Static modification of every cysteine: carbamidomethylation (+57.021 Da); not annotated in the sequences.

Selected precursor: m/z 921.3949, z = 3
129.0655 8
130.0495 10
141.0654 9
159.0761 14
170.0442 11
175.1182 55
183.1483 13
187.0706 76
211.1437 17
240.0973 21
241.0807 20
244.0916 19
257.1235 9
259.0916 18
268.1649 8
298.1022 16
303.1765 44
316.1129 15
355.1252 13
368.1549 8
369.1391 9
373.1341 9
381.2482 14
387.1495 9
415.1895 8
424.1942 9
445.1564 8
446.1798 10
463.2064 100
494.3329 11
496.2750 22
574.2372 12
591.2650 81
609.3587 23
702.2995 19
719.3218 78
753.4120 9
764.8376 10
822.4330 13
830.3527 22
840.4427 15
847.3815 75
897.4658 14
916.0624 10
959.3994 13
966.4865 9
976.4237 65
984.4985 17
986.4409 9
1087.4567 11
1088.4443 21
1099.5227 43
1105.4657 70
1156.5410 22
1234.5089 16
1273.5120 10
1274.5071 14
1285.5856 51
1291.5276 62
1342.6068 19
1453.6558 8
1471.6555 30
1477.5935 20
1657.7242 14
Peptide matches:
* IPLGLDGSSGSDGEGEGEEEQQQCQR (fairly high)
Chemical formula: C108H172N34O49S; Theoretical neutral mass: 2761.1733 Da; Intensity explained: 92%; Cleavages seen: 22 of 25; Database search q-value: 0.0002; Protein: Uncharacterized protein (NVIE_020230, A0A060HM78); Location: 90-115; Taxon: Nitrososphaera viennensis; Neutral mass: 2761.163 Da; Residues the ladder does not order: I1-P2, L3-G4, G7-S8
Fragment annotation:
129.0655 8 unassigned
130.0495 10 unassigned
141.0654 9 unassigned
159.0761 14 internal GE-CO
170.0442 11 unassigned
175.1182 55 y1
183.1483 13 a2
187.0706 76 internal GE
211.1437 17 b2
240.0973 21 unassigned
241.0807 20 internal EE-H2O
244.0916 19 internal GEG
257.1235 9 internal QQ
259.0916 18 internal EE
268.1649 8 internal PLG
298.1022 16 internal EGE-H2O
303.1765 44 y2
316.1129 15 internal EGE
355.1252 13 unassigned
368.1549 8 unassigned
369.1391 9 internal EEQ-H2O
373.1341 9 internal GEGE
381.2482 14 b4
387.1495 9 internal EEQ
415.1895 8 unassigned
424.1942 9 y6++
445.1564 8 internal EGEE
446.1798 10 y3-NH3
463.2064 100 y3
494.3329 11 b5
496.2750 22 internal PLGLD
574.2372 12 y4-NH3
591.2650 81 y4
609.3587 23 b6
702.2995 19 y5-NH3
719.3218 78 y5
753.4120 9 b8
764.8376 10 unassigned
822.4330 13 b9-H2O
830.3527 22 y6-NH3
840.4427 15 b9
847.3815 75 y6
897.4658 14 b10
916.0624 10 unassigned
959.3994 13 y7-NH3
966.4865 9 b11-H2O
976.4237 65 y7
984.4985 17 b11
986.4409 9 unassigned
1087.4567 11 y8-H2O
1088.4443 21 y8-NH3
1099.5227 43 b12
1105.4657 70 y8
1156.5410 22 b13
1234.5089 16 y9
1273.5120 10 y10-H2O
1274.5071 14 y10-NH3
1285.5856 51 b14
1291.5276 62 y10
1342.6068 19 b15
1453.6558 8 unassigned
1471.6555 30 b16
1477.5935 20 y12
1657.7242 14 b18

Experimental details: Source organism: Nitrososphaera viennensis EN76. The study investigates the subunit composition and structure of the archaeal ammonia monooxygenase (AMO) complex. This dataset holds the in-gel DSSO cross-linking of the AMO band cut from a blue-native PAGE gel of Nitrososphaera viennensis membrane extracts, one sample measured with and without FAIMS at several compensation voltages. Experimental condition: strain: EN76; material: membrane protein complex (ammonia monooxygenase band); treatment: DSSO cross-linking; medium: freshwater medium with ammonium chloride and pyruvate, continuous culture; extract: DDM membrane extract, BN-PAGE band 7. The peptides result from digestion with trypsin. Run on Q Exactive HF, fragmented with HCD.